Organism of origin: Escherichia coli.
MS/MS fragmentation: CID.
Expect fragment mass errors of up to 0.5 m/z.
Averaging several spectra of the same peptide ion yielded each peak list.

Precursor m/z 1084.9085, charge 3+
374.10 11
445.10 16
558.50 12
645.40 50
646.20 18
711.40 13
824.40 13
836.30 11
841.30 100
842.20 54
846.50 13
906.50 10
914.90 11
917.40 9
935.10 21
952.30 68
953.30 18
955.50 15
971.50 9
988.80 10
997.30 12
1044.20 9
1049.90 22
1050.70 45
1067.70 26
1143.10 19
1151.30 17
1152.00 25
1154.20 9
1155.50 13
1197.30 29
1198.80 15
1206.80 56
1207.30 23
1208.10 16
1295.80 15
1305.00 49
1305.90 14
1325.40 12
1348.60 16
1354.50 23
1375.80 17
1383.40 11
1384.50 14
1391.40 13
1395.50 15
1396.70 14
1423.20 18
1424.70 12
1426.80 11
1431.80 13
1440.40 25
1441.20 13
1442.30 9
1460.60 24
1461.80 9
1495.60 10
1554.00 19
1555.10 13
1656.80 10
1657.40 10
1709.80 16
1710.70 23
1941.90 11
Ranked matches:
* IEEVGPNNVPYIVATITSNSAGGQPVSLANLK	99%
Mods: none
Formula: C143H234N38O48
Monoisotopic mass: 3251.7038 Da
Matched intensity: 51%
Backbone bonds with an ion: 12 of 31
Order not fixed by the main ion series: I1-V9, P10-V13, T17-S20, A21-Q24, P25-V26, N30-L31
Explained peaks:
y_8 841.30
b_9 952.30
b_24²⁺ 1206.80
y_8 13C 842.20
y_6 645.40
b_26²⁺ 1305.00
b_29²⁺ 1440.40
b_20²⁺ 1049.90
b_31²⁺ 1554.00
b_9 13C 953.30
y_23²⁺ 1151.30
b_27²⁺ 1348.60
b_16 1709.80
y_4 445.10
b_26-H2O²⁺ 1295.80
y_8-NH3 824.40
a_7 711.40
b_16-H2O²⁺ 846.50
b_13 1424.70
y_5 558.50
b_8-NH3 836.30
y_19²⁺ 914.90
y_3 374.10
y_17 1656.80
b_14 1495.60